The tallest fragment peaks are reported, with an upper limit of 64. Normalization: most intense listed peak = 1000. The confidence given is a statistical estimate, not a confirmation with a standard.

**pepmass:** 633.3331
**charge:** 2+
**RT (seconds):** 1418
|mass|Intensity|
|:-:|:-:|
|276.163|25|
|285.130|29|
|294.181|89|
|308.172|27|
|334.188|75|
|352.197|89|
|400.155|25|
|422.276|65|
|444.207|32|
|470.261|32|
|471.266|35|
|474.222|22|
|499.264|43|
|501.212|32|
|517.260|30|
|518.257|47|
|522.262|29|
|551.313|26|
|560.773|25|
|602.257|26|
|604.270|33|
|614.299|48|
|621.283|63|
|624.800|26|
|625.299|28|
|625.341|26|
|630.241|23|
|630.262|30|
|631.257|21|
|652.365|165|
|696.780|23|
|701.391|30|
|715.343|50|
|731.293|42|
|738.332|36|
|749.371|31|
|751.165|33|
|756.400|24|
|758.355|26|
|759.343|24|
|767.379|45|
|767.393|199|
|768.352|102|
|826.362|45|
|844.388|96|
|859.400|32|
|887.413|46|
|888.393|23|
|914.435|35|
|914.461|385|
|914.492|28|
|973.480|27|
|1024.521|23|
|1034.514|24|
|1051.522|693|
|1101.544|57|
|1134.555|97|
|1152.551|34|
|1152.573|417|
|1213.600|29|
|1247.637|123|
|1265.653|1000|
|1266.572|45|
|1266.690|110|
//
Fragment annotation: 294.181 (y2) | 422.276 (y3) | 551.313 (y4) | 652.365 (y5) | 767.393 (y6) | 914.461 (y7) | 1051.522 (y8) | 1152.573 (y9) | 352.197 (b3) | 499.264 (b4) | 614.299 (b5) | 715.343 (b6) | 844.388 (b7) | 517.260 (y8-H2O^2+) | 1134.555 (y9-H2O) | 334.188 (b3-H2O) | 826.362 (b7-H2O) | 1101.544 (b9-H2O) | 1265.653 (p) | 474.222 (internal DTEK) | 501.212 (internal THFD)
Proposed peptide: ITHFDTEKFK
Posterior probability: 99%
Formula: C59H88N14O17
Share of listed intensity explained: 70%
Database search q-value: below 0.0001
Protein: 3-oxoacyl-[acyl-carrier-protein] synthase 2 (fabF, A0A3M7TBL0)
Protein's organism: Chryseobacterium nematophagum
Residues the ladder does not order: F9-K10

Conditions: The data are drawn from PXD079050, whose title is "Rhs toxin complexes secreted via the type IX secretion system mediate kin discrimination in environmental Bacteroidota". The sample was obtained from Chryseobacterium nematophagum. Sample details: material: culture supernatant (secreted proteins); time: overnight culture; extract: TCA precipitation. Enzyme used for proteolysis: trypsin. Instrument | timsTOF HT.